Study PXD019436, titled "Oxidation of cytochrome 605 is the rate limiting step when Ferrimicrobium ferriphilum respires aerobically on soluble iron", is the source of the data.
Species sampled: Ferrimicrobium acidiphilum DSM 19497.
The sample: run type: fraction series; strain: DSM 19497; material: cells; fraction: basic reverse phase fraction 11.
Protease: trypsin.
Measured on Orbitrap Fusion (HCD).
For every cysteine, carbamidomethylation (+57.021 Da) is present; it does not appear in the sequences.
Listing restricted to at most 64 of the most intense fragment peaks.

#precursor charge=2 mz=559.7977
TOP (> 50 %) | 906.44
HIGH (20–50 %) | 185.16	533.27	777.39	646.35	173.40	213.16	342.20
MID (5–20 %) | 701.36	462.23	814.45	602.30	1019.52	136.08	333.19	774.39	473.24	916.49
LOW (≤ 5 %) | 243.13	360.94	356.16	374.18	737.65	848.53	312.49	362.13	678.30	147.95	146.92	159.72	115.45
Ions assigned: 333.19 (y3), 462.23 (y4), 533.27 (y5), 646.35 (y6), 777.39 (y7), 906.44 (y8), 1019.52 (y9), 213.16 (b2), 342.20 (b3), 473.24 (b4), 185.16 (a2), 243.13 (internal LE), 374.18 (internal LEM)
Best candidate: VLEMLAETGR
Assignment confidence: very high
Mods: none | Precursor mass error: +0.6 ppm | Matched intensity: 73% | Cleavages seen: 7 of 9 | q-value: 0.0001 | Protein's organism: Ferrimicrobium acidiphilum | Residues the ladder does not order: T8-R10